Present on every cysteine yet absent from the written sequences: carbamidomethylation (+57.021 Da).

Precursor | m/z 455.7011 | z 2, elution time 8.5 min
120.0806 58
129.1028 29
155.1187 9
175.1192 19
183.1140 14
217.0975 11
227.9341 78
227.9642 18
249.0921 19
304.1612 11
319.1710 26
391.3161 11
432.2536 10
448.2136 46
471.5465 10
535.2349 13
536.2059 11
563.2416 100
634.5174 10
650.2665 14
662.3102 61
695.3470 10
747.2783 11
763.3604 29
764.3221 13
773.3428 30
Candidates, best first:
1) M[Oxidation]TVDESGR	99%
Elemental formula: C34H59N11O16S
Calculated monoisotopic mass: 909.3862 Da
Error: +1.6 ppm
Explained intensity: 45%
Backbone bonds with an ion: 6 of 7
Measured neutral mass: 909.388 Da
Stretches of unproven order: S6-G7
Marked peaks:
  175.12 y(1)
  319.17 y(3)
  448.21 y(4)
  563.24 y(5)
  662.31 y(6)
  763.36 y(7)
  249.09 b(2)

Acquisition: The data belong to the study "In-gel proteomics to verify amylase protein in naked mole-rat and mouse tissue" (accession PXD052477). The study's record names Mus musculus and Heterocephalus glaber. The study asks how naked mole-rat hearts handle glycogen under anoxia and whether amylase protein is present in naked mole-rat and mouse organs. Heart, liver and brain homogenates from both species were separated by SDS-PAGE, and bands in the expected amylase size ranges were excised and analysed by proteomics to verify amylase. Sample conditions: extract: in-gel tryptic digest. The sample was digested using trypsin. Note that the data were acquired on Orbitrap Exploris 480 with HCD fragmentation.